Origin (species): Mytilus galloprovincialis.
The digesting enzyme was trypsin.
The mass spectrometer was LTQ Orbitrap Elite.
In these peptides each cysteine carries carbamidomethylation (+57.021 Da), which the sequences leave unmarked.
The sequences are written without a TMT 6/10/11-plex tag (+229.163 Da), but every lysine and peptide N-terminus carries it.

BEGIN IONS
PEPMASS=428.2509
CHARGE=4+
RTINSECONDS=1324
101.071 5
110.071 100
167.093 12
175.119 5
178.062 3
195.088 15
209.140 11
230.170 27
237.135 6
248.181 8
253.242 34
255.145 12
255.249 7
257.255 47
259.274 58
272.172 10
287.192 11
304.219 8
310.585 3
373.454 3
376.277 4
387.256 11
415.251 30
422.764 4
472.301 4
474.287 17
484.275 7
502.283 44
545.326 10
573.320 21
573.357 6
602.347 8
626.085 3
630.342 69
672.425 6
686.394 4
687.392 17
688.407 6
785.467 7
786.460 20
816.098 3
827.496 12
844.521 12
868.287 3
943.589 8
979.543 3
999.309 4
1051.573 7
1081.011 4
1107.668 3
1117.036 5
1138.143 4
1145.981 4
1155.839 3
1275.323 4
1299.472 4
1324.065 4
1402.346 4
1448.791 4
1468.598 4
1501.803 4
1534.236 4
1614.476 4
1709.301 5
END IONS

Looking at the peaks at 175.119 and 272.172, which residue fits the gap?
That is a gap of 97.053, so it matches proline (P) (residue mass 97.053).

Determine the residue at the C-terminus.
R = arginine.

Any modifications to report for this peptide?
No.

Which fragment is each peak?
101.07 Imm-Q, 110.07 Imm-H, 167.09 int GH-CO, 175.12 y1, 195.09 int GH, 209.14 int HV-CO, 230.17 intact tag, 237.14 int HV, 255.15 y2-NH3, 272.17 y2, 287.19 b1, 387.26 a2, 415.25 b2, 422.76 y5²⁺, 472.30 y6²⁺, 474.29 a3, 484.28 b3-H2O, 502.28 b3, 545.33 a4, 573.32 b4, 573.36 int SQK, 602.35 a5, 630.34 b5, 672.43 int VSQK, 827.50 y5-NH3, 844.52 y5, 943.59 y6

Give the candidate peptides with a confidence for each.
GQSAGHVSQKPR (prob. 0.99)

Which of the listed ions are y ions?
y1, y2, y5 and y6.

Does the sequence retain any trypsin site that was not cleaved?
Count: 0.

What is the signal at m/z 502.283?
The ion observed at m/z 502.283 is b3. It represents the first 3 residues (GQS), charge 1+.

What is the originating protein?
Uncharacterized protein (MGAL_10B000766, A0A8B6EI79), residues 106 to 117.